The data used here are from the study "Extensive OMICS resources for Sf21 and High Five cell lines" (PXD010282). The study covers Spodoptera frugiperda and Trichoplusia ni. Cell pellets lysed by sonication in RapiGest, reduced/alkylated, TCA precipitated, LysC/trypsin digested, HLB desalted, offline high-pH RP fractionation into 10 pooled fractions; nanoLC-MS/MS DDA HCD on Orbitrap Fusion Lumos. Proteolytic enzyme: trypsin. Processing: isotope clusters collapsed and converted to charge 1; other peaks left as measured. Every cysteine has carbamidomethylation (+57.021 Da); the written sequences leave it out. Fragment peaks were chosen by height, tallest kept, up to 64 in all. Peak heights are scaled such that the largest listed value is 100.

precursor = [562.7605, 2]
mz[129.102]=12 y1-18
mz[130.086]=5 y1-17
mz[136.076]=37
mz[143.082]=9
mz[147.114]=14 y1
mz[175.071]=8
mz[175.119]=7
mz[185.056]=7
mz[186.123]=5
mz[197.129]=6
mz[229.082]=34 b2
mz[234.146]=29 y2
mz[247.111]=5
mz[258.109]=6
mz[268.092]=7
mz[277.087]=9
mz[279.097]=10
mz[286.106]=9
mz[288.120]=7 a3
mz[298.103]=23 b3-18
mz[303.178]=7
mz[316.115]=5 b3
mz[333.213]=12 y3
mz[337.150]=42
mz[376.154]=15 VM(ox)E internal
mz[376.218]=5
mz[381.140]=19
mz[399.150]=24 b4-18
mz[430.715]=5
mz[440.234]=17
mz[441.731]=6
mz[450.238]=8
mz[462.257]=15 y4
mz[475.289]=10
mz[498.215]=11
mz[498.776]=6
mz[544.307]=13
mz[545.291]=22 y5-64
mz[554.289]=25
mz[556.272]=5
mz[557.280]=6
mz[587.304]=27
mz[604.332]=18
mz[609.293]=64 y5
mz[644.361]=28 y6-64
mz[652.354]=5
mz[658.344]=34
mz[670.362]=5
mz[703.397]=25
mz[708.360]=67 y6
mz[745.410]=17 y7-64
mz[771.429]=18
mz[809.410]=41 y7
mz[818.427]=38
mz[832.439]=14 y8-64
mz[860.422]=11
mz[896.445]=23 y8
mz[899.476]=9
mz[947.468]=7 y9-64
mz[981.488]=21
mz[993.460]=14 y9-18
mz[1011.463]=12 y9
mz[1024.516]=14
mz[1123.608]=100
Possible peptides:
1. (ac)-ADSTVM(ox)EVSK (high, 99%)
Molecular formula: C45H77N11O20S
Calculated mass: 1123.5067 Da
Precursor mass error: -0.2 ppm
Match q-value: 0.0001
From protein: Cell division cycle and apoptosis regulator protein 1 (LOC113499337, A0A7E5W4N0)